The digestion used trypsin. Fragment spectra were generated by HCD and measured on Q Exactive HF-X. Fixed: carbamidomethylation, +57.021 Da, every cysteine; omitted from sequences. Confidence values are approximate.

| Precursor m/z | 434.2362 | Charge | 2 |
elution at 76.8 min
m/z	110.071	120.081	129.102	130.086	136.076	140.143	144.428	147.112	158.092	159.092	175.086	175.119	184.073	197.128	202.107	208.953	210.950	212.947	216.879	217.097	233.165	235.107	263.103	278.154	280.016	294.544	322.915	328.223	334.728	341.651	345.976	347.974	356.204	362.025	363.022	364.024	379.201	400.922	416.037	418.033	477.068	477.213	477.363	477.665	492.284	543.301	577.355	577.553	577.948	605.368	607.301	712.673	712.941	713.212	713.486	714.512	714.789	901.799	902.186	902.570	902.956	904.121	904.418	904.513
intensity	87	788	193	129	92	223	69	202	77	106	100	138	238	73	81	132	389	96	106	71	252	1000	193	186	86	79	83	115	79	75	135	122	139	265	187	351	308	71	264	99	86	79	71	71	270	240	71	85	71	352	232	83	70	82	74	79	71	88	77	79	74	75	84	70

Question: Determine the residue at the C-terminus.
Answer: Lysine [K].

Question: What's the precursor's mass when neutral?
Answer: Multiplying (m/z − 1.00728) by 2 gives a neutral mass of 866.458 Da.

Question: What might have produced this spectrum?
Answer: DFLITMK
Estimated confidence: very high, 99%

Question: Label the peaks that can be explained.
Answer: 120.081 = imm F, 129.102 = y1-H2O+, 130.086 = y1-NH3+, 147.112 = y1+, 235.107 = a2+, 263.103 = b2+, 278.154 = y2+, 328.223 = int(LIT), 379.201 = y3+, 492.284 = y4+, 605.368 = y5+

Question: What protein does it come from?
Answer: Nuclear export receptor crm1 (A0A0F7SET8), residues 1024 to 1030.

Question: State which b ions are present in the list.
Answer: b2.